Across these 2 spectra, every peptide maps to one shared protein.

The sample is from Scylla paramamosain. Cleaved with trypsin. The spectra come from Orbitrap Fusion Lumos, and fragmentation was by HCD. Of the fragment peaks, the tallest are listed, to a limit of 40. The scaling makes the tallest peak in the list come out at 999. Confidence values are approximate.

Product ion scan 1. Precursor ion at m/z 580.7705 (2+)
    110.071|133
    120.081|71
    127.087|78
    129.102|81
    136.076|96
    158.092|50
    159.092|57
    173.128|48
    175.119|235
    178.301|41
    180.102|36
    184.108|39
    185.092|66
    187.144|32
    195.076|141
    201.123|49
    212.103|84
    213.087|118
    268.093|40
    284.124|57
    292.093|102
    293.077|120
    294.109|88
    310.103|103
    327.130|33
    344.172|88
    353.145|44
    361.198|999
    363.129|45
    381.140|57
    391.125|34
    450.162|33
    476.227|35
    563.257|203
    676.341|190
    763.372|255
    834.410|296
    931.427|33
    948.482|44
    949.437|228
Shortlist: {"NPDASISDWR": "firm"}
Ions assigned:
    110.071|133 "n/a"
    120.081|71 "n/a"
    127.087|78 "n/a"
    129.102|81 "n/a"
    136.076|96 "n/a"
    158.092|50 "y1-17"
    159.092|57 "Imm-W"
    173.128|48 "internal-SI-28"
    175.119|235 "y1"
    178.301|41 "n/a"
    180.102|36 "n/a"
    184.108|39 "a2"
    185.092|66 "internal-PD-28"
    187.144|32 "n/a"
    195.076|141 "b2-17"
    201.123|49 "internal-SI"
    212.103|84 "b2"
    213.087|118 "internal-PD"
    268.093|40 "n/a"
    284.124|57 "internal-PDA"
    292.093|102 "n/a"
    293.077|120 "n/a"
    294.109|88 "n/a"
    310.103|103 "b3-17"
    327.130|33 "b3"
    344.172|88 "y2-17"
    353.145|44 "n/a"
    361.198|999 "y2"
    363.129|45 "n/a"
    381.140|57 "b4-17"
    391.125|34 "n/a"
    450.162|33 "n/a"
    476.227|35 "y3"
    563.257|203 "y4"
    676.341|190 "y5"
    763.372|255 "y6"
    834.410|296 "y7"
    931.427|33 "y8-18"
    948.482|44 "n/a"
    949.437|228 "y8"

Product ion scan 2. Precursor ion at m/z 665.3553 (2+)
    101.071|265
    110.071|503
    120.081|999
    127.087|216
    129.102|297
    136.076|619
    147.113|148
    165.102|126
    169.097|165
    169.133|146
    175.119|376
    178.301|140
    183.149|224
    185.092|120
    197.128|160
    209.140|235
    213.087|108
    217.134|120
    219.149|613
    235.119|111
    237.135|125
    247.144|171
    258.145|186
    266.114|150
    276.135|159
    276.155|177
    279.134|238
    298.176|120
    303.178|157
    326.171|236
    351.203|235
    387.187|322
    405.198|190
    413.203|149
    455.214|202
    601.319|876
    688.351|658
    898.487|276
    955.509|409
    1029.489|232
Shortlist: {"VFQGPISPVEEK": "firm"}
Ions assigned:
    101.071|265 "Imm-Q"
    110.071|503 "n/a"
    120.081|999 "Imm-F"
    127.087|216 "n/a"
    129.102|297 "y1-18"
    136.076|619 "n/a"
    147.113|148 "y1"
    165.102|126 "n/a"
    169.097|165 "n/a"
    169.133|146 "internal-PV-28"
    175.119|376 "n/a"
    178.301|140 "n/a"
    183.149|224 "n/a"
    185.092|120 "internal-SP"
    197.128|160 "internal-PV"
    209.140|235 "n/a"
    213.087|108 "n/a"
    217.134|120 "n/a"
    219.149|613 "a2"
    235.119|111 "n/a"
    237.135|125 "n/a"
    247.144|171 "b2"
    258.145|186 "y2-18"
    266.114|150 "n/a"
    276.135|159 "internal-FQ"
    276.155|177 "y2"
    279.134|238 "n/a"
    298.176|120 "internal-PIS"
    303.178|157 "n/a"
    326.171|236 "internal-PVE"
    351.203|235 "n/a"
    387.187|322 "y3-18"
    405.198|190 "y3"
    413.203|149 "internal-SPVE"
    455.214|202 "internal-PVEE"
    601.319|876 "y5"
    688.351|658 "y6"
    898.487|276 "y8"
    955.509|409 "y9"
    1029.489|232 "n/a"

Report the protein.
Hemocytin (O3P69_017069, A0AAW0TU39).